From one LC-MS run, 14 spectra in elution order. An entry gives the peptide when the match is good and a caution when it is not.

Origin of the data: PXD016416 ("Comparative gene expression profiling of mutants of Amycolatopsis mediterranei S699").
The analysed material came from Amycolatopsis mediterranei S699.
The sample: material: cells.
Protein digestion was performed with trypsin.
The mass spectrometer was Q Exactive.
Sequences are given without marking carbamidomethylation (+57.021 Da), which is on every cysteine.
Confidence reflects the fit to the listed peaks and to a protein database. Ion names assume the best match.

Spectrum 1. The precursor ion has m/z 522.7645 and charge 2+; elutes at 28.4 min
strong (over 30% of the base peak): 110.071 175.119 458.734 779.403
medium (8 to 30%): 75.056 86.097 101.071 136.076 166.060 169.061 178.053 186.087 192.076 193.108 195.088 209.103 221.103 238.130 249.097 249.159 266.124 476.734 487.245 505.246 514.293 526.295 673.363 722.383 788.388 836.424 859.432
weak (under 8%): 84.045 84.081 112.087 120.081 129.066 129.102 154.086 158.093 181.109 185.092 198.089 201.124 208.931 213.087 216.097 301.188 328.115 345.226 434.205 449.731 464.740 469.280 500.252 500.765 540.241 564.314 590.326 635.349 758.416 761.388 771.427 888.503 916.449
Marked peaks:
84.045  imm. Q-NH3
84.081  imm. K-NH3
101.071  imm. Q
120.081  imm. F
129.102  y1-H2O
158.093  a2
169.061  b2-NH3
186.087  b2
301.188  y3
469.280  y5
526.295  y6
673.363  y7
788.388  y8
859.432  y9
Top candidate: GQADFGPAGPK
Assignment confidence: fairly high, 90%

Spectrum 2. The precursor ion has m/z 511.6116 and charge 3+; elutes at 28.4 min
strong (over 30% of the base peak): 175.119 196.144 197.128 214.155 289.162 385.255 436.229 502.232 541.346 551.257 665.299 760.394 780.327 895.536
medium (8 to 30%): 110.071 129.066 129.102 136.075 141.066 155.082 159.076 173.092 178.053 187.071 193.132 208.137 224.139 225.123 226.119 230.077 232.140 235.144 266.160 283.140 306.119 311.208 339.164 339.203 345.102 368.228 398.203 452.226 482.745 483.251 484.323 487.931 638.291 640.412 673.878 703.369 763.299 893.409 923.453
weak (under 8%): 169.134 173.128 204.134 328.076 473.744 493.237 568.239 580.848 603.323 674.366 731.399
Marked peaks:
110.071  imm. H
159.076  a2
175.119  y1
187.071  b2
193.132  y3 2+
368.228  y3-NH3
385.255  y3
452.226  int(GEHK)
484.323  y4
487.931  y14 3+
541.346  y5
580.848  y11 2+
638.291  b6
640.412  y6
673.878  y13 2+
731.399  y14 2+
893.409  b9
895.536  y9
Top candidate: ADGEHKPGTVGVPLR
Assignment confidence: high, 99%
Probable co-eluting peptide: QIDNDFGGR (2+, m/z 511.24): y2 232.140, y3 289.162, y4 436.229, y5 551.257, y6 665.299, y7 780.327

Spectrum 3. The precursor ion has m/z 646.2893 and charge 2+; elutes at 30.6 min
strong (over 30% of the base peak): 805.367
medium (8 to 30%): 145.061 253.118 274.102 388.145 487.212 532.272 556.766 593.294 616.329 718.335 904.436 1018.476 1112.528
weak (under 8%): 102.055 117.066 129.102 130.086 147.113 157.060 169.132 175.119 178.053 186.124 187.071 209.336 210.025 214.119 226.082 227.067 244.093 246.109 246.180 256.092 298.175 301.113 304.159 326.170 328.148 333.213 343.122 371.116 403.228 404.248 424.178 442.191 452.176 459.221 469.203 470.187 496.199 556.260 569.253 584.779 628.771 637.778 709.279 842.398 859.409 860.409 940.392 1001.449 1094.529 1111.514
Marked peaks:
102.055  imm. E
117.066  a2
145.061  b2
175.119  y1
186.124  int(NV-CO)
187.071  int(GE)
214.119  int(NV)
226.082  int(EN-H2O)
244.093  int(EN)
246.109  a3
256.092  b3-H2O
274.102  b3
301.113  int(GEN)
304.159  y2
371.116  b4-NH3
388.145  b4
403.228  y3
459.221  a5
469.203  b5-H2O
470.187  b5-NH3
487.212  b5
532.272  y4
637.778  precursor-NH3 2+
718.335  y6
805.367  y7
904.436  y8
1001.449  y9-NH3
1018.476  y9
Top candidate: SGENVSADEVER
Assignment confidence: high, 99%

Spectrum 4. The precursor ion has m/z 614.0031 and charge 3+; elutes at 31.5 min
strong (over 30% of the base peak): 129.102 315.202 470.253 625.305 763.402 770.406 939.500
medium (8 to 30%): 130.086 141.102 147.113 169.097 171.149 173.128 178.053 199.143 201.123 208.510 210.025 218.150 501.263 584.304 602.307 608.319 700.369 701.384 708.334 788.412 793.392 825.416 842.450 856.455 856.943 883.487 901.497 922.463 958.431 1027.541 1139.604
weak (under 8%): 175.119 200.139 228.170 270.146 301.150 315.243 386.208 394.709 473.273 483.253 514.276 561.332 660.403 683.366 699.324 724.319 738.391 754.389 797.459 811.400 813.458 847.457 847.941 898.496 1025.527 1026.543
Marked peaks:
129.102  y1-H2O
130.086  y1-NH3
147.113  y1
169.097  b2-NH3
200.139  y2-H2O
201.123  y2-NH3
218.150  y2
301.150  b3
315.202  y3
386.208  y7 2+
394.709  b8 2+
470.253  y9 2+
473.273  a5
483.253  b5-H2O
501.263  b5
584.304  b6-H2O
602.307  b6
608.319  precursor-NH3 3+
625.305  int(PAANRD)
683.366  b7-H2O
700.369  y6
701.384  b7
754.389  y7-NH3
763.402  b15 2+
770.406  b8-H2O
788.412  b8
825.416  y8-NH3
842.450  y8
847.457  b17 2+
847.941  y17-NH3 2+
856.455  y17 2+
883.487  b9-H2O
901.497  b9
922.463  y9-NH3
939.500  y9
1139.604  y11
Top candidate: KGDTVTVSLPAANRDPAK
Assignment confidence: high, 99%

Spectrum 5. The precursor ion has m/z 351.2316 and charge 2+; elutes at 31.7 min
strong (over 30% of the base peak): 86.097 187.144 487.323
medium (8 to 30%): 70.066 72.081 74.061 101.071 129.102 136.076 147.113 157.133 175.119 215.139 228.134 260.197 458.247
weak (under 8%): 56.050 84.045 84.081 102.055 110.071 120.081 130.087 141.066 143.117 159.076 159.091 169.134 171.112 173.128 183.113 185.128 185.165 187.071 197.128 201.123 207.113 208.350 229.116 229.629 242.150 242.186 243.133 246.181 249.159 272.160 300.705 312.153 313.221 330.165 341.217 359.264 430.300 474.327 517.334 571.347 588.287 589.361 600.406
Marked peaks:
72.081  imm. V
74.061  a1
84.081  imm. K-NH3
86.097  imm. L/I
129.102  y1-H2O
130.087  y1-NH3
143.117  int(LG-CO)
147.113  y1
171.112  int(LG)
187.144  a2
197.128  b2-H2O
215.139  b2
228.134  int(GAV)
242.150  int(LGA)
242.186  y2-H2O
260.197  y2
272.160  b3
300.705  y6 2+
341.217  int(LGAV)
359.264  y3
430.300  y4
487.323  y5
600.406  y6
Top candidate: TLGAVLK
Assignment confidence: high, 99%

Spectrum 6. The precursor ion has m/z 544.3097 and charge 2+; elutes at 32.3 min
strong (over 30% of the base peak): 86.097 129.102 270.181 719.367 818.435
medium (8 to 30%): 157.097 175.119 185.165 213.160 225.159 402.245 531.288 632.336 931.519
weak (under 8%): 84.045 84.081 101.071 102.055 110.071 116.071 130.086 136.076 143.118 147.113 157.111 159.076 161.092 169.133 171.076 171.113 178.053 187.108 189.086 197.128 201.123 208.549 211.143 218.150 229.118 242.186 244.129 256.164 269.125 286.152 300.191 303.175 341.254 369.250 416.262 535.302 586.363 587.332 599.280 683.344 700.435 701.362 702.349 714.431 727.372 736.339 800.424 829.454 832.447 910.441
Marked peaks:
84.045  imm. E-H2O
86.097  imm. L/I
101.071  imm. Q
102.055  imm. E
129.102  a2
157.097  b2
161.092  int(ST-CO)
171.076  int(ST-H2O)
175.119  y1
185.165  int(VL-CO)
187.108  int(VS)
189.086  int(ST)
201.123  int(EV-CO)
213.160  int(VL)
229.118  int(EV)
242.186  a3
270.181  b3
286.152  y2-NH3
300.191  int(LVS)
303.175  y2
341.254  a4
369.250  b4
402.245  y3
531.288  y4
535.302  precursor-H2O 2+
632.336  y5
701.362  y6-H2O
719.367  y6
800.424  y7-H2O
818.435  y7
931.519  y8
Top candidate: GVLVSTEVQR
Assignment confidence: high, 99%

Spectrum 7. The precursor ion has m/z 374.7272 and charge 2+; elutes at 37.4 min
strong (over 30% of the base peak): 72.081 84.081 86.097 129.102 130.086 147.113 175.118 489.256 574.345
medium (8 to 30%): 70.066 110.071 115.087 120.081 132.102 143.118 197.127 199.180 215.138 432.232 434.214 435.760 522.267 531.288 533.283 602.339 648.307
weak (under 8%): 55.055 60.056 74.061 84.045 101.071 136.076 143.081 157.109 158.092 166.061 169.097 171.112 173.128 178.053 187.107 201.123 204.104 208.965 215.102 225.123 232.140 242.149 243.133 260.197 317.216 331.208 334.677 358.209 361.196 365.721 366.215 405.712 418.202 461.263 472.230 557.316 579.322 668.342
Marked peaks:
84.081  imm. K-NH3
86.097  imm. L/I
120.081  imm. F
129.102  y1-H2O
130.086  y1-NH3
147.113  y1
242.149  int(AGL)
260.197  y2
317.216  y3
361.196  b3
365.721  precursor-H2O 2+
366.215  precursor-NH3 2+
432.232  b4
461.263  a5
472.230  b5-NH3
489.256  b5
574.345  a6
602.339  b6
Top candidate: RGFAGLK
Assignment confidence: fairly high, 90%

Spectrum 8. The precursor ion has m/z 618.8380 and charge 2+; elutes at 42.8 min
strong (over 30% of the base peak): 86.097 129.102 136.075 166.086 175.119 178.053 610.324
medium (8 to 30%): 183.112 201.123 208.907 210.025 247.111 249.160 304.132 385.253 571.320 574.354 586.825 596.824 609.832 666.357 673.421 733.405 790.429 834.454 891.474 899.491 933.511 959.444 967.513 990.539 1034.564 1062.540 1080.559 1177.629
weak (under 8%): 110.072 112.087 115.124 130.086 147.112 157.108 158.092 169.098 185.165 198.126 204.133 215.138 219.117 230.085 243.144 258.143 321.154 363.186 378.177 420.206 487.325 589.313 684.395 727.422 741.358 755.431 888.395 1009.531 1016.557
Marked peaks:
86.097  imm. L/I
112.087  imm. R-NH3
136.075  imm. Y
157.108  y1-H2O
158.092  y1-NH3
175.119  y1
321.154  y2-NH3
378.177  y3-NH3
571.320  b5
609.832  precursor-H2O 2+
610.324  precursor-NH3 2+
666.357  y6
684.395  b6
755.431  b7
891.474  y8-NH3
899.491  b9
1009.531  y9
1034.564  a10
1062.540  b10
1080.559  y10
Top candidate: RATLELASGYR
Assignment confidence: high, 99%

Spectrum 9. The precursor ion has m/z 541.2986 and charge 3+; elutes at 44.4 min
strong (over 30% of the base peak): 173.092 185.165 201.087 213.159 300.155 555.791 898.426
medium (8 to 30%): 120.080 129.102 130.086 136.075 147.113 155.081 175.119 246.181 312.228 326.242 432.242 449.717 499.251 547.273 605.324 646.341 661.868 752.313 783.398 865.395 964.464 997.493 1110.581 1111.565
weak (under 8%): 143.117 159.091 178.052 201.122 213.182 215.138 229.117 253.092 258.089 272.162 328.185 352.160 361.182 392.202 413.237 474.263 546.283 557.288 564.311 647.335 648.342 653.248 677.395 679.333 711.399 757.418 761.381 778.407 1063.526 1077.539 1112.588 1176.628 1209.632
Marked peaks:
129.102  y1-H2O
130.086  y1-NH3
147.113  y1
173.092  a2
185.165  int(VL-CO)
201.087  b2
201.122  int(EV-CO)
213.159  int(VL)
229.117  int(EV)
246.181  y2
253.092  int(DH)
272.162  a3
300.155  b3
312.228  int(VLV)
326.242  int(LVL)
328.185  int(LVD)
352.160  int(VDH)
392.202  y7 2+
413.237  b4
432.242  y4
449.717  y8 2+
499.251  y9 2+
547.273  y5
555.791  y10 2+
605.324  y11 2+
646.341  y6
661.868  y12 2+
711.399  y13 2+
783.398  y7
898.426  y8
997.493  y9
1110.581  y10
Top candidate: AEVLVLVDHVDGEVK
Assignment confidence: high, 99%

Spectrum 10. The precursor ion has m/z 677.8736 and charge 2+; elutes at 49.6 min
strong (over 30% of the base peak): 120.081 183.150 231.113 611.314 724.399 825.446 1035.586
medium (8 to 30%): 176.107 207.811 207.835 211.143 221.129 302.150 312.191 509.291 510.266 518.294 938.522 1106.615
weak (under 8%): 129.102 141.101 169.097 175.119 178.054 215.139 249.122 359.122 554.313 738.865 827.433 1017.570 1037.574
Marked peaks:
120.081  imm. F
141.101  int(AP-CO)
169.097  int(AP)
175.119  y1
183.150  int(PL-CO)
211.143  int(PL)
215.139  int(LT)
221.129  a2
231.113  b2-H2O
249.122  b2
302.150  b3-H2O
312.191  int(PLT)
509.291  y9-H2O 2+
510.266  y4
518.294  y9 2+
611.314  y5
724.399  y6
825.446  y7
938.522  y8
1017.570  y9-H2O
1035.586  y9
1106.615  y10
Top candidate: FTAPLTLTSFTR
Assignment confidence: high, 99%

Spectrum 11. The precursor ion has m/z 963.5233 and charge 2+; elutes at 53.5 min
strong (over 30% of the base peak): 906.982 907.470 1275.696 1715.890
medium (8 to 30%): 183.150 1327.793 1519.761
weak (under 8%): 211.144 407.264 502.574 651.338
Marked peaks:
183.150  a2
211.144  b2
407.264  b4
651.338  b6
906.982  y17 2+
1275.696  y12
1519.761  y14
1715.890  y16
Top candidate: LPPVDEPTLQAAAAYLTR
Assignment confidence: low, 60%
Other contenders: anything else - low, 40%

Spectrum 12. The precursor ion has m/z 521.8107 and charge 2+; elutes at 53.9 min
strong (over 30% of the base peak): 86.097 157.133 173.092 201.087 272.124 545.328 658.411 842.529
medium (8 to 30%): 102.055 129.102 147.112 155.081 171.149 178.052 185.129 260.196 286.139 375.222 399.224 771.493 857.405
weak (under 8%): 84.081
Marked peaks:
84.081  imm. K-NH3
86.097  imm. L/I
102.055  imm. E
129.102  y1-H2O
147.112  y1
157.133  int(AI-CO)
173.092  a2
185.129  int(AI)
201.087  b2
260.196  y2
272.124  b3
286.139  int(GLD)
375.222  y3
399.224  int(LGLD)
545.328  y5
658.411  y6
771.493  y7
842.529  y8
Top candidate: AEAILGLDIK
Assignment confidence: high, 99%

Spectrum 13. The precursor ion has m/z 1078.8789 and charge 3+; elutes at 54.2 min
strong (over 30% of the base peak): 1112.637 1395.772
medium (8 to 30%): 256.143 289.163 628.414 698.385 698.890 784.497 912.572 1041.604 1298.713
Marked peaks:
289.163  y2
628.414  y5
698.385  y12 2+
698.890  y12 2+ 13C
784.497  y7
912.572  y8
1041.604  y9
1112.637  y10
1298.713  y11
1395.772  y12
Top candidate: EYTEDLGHPLPSNGDLTPWAEQGVLLLNR
Assignment confidence: fairly high, 90%

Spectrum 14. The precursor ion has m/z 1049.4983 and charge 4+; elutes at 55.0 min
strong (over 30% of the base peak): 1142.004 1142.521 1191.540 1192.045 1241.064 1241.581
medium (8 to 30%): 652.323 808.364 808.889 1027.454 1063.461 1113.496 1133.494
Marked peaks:
652.323  y11 2+
1027.454  y17 2+
1113.496  y19 2+
1133.494  y20-NH3 2+
1142.004  y20 2+
1191.540  y21 2+
1241.064  y22 2+
Top candidate: IVNSWNEWDTLQEVVVGTAENACFEPTEPGHRPQER
Assignment confidence: low, 60%
Other contenders: anything else - low, 40%